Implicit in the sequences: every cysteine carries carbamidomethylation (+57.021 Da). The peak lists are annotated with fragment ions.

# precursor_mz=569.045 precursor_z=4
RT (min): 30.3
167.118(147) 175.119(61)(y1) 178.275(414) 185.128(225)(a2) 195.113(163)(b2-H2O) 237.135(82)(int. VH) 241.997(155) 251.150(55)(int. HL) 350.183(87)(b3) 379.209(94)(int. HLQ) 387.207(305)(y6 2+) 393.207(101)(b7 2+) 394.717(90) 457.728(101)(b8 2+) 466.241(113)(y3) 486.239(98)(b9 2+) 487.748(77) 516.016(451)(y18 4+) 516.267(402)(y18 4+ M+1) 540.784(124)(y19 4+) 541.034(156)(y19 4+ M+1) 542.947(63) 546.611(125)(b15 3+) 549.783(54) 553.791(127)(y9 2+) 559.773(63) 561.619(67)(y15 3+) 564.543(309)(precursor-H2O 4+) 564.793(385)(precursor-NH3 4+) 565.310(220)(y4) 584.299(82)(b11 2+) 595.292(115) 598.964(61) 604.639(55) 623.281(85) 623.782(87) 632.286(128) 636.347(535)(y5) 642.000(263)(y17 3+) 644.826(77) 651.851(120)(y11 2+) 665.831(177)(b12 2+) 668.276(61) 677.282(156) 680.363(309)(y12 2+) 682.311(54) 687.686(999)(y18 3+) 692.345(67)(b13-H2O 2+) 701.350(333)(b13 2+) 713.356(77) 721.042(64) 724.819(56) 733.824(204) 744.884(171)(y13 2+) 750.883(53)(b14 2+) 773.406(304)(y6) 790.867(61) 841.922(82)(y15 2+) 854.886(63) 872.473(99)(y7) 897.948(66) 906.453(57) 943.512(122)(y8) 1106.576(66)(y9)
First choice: [+42.0106]-AVHLQGHEGPVYAVHAVYQR
Assignment confidence: 50%
Alternative assignments: none
Observed mass: 2272.151 Da

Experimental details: Digestion: trypsin. Data were collected on Orbitrap Fusion Lumos.